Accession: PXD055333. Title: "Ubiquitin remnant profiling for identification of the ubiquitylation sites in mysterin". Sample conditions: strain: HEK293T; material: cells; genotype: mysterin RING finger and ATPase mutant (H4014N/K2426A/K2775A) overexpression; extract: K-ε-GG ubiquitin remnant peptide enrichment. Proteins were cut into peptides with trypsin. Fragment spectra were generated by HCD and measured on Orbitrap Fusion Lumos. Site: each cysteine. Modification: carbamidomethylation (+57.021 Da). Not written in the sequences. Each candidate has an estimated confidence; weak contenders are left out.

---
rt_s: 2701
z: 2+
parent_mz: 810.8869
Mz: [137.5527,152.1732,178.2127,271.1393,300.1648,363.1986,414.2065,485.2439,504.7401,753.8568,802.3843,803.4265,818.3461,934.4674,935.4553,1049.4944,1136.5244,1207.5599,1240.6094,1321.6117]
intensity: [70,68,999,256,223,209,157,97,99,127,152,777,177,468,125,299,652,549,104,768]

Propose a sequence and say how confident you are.
GK(+114.04)NASDMPETITSR - near certain, 99%

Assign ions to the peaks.
b2 = 300.1648; y3 = 363.1986; b3 = 414.2065; b4 = 485.2439; y7 = 803.4265; b7 = 818.3461; y8 = 934.4674; y9 = 1049.4944; y10 = 1136.5244; y11 = 1207.5599; y12 = 1321.6117